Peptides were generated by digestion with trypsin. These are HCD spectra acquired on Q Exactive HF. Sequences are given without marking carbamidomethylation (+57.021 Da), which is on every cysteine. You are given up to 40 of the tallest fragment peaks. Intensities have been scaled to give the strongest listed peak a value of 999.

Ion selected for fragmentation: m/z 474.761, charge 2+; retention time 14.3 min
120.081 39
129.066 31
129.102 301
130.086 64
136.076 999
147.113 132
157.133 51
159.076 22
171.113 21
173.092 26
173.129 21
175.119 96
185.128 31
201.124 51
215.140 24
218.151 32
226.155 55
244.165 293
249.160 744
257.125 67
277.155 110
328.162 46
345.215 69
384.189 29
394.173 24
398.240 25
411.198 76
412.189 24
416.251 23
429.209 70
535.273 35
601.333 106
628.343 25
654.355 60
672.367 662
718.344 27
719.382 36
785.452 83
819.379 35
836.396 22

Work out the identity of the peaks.
129.066 is internal AG; 129.102 is y1-H2O; 130.086 is y1-NH3; 136.076 is imm. Y; 147.113 is y1; 157.133 is internal IA-CO; 173.092 is internal AT; 185.128 is internal IA; 226.155 is y2-H2O; 244.165 is y2; 249.160 is a2; 257.125 is internal AGQ; 277.155 is b2; 328.162 is internal AGQA; 345.215 is y3; 398.240 is y4-H2O; 416.251 is y4; 601.333 is y6; 654.355 is y7-H2O; 672.367 is y7; 785.452 is y8

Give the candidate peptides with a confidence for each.
YIAGQATPK
P(correct): 0.99